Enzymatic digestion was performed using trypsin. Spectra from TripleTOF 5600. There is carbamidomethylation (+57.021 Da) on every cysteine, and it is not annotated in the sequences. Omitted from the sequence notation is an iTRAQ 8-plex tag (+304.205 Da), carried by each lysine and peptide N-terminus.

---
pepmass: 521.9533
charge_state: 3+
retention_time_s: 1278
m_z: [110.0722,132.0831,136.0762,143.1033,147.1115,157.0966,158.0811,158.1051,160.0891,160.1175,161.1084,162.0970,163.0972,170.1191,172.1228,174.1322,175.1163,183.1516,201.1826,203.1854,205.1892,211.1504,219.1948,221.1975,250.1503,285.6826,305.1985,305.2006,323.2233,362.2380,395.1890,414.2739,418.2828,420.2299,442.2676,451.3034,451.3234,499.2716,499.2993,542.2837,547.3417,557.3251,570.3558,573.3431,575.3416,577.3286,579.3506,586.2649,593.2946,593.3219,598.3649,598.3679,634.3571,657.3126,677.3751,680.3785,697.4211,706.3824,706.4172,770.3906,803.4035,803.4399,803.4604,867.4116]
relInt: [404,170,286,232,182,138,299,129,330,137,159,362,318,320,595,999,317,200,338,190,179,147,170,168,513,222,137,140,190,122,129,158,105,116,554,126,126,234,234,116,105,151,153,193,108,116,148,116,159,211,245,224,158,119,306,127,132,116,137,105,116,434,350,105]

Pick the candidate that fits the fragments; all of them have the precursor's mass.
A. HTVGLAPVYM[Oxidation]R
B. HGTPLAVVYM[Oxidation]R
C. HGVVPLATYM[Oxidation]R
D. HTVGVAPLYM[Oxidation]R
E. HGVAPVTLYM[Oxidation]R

Choose C, HGVVPLATYM[Oxidation]R.

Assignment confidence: 0.99
Fragment ions: 110.0722 is Imm-H, 136.0762 is Imm-Y, 175.1163 is y1, 250.1503 is b2++, 414.2739 is a1, 442.2676 is b1, 499.2993 is b2, 570.3558 is a3, 586.2649 is y4, 598.3649 is b3, 657.3126 is y5, 697.4211 is b4, 770.3906 is y6, 803.4399 is y7-CH4SO